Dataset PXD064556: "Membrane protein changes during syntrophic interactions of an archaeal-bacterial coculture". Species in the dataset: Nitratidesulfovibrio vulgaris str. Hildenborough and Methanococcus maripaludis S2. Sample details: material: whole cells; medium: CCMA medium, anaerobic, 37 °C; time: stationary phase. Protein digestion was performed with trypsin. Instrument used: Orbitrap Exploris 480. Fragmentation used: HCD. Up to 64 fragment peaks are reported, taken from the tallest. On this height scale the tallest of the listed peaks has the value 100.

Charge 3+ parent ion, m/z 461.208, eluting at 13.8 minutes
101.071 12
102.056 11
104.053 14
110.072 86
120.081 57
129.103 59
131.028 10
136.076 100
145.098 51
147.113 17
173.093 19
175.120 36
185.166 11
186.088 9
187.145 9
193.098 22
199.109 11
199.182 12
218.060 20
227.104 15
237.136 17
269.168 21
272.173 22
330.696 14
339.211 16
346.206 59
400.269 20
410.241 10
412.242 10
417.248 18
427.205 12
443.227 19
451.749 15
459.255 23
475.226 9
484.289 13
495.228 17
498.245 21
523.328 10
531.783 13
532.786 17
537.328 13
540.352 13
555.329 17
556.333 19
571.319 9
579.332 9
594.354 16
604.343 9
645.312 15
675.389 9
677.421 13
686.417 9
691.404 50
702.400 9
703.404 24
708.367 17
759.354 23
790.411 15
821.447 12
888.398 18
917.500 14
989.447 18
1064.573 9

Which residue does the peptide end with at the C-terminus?
Arginine, i.e. R.

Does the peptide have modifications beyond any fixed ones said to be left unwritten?
The answer is no.

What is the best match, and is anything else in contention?
TAGYTENFAHDR
Posterior probability: 0.90

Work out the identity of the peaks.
[(102.056, "immonium E"), (110.072, "immonium H"), (120.081, "immonium F"), (136.076, "immonium Y"), (145.098, "a2"), (173.093, "b2"), (175.120, "y1"), (427.205, "y3"), (495.228, "y8^2"), (498.245, "y4"), (645.312, "y5"), (759.354, "y6"), (888.398, "y7"), (989.447, "y8")]
Probably mixed in: KANLIHVFPEPGHKPR, 4+, precursor 460.77. Ions: y2 272.173, y3 400.269, y4 537.328, b5 540.352, y5 594.354, y6 691.404, y8 917.500, y9 1064.573